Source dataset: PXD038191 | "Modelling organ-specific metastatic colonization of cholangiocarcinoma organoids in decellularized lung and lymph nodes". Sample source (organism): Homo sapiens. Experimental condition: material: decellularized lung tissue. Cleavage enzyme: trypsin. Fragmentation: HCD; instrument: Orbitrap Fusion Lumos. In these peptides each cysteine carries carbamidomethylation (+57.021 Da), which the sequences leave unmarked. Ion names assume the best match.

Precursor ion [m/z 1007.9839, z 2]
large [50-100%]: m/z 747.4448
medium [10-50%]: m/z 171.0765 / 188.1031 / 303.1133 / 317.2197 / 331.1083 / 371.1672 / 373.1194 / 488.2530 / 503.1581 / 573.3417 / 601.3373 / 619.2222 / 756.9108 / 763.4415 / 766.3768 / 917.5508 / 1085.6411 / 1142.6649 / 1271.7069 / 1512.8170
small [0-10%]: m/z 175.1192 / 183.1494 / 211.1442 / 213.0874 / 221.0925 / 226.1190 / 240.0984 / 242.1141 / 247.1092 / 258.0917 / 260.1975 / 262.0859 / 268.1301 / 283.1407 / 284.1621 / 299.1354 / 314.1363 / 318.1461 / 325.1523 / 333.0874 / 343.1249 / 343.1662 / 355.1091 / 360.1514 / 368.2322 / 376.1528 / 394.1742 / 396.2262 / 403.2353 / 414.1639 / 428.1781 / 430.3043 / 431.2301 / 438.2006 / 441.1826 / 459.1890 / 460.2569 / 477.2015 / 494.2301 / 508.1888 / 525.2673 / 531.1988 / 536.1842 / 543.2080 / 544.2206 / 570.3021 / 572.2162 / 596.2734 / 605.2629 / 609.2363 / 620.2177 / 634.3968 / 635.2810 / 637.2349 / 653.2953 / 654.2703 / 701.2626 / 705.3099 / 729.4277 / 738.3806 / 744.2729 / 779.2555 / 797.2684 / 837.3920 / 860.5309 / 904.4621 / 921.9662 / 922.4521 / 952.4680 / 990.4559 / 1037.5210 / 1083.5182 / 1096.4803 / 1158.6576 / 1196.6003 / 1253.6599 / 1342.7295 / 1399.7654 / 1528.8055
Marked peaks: 747.4448: y7, 1142.6649: y12, 1512.8170: y16, 331.1083: internal P[+15.9949]GC, 503.1581: b5, 1085.6411: y11, 917.5508: y9, 317.2197: y3, 1271.7069: y13, 601.3373: internal P[+15.9949]GFLGL, 756.9108: y16++, 488.2530: internal P[+15.9949]GFLG, 242.1141: internal P[+15.9949]GA, 430.3043: y4, 318.1461: internal P[+15.9949]GF, 428.1781: internal P[+15.9949]GAEG, 226.1190: internal GPA, 860.5309: y8, 572.2162: internal P[+15.9949]GCP[+15.9949]GA, 343.1249: b4, 431.2301: internal IP[+15.9949]GF, 1399.7654: y15, 283.1407: internal GPAG, 260.1975: y2, 634.3968: y6, 921.9662: y19++, 744.2729: b8, 284.1621: internal GIP[+15.9949]
Best match: GDP[+15.9949]GCP[+15.9949]GAEGPAGIP[+15.9949]GFLGLK
Certainty: 0.70
Observed mass: 2013.953 Da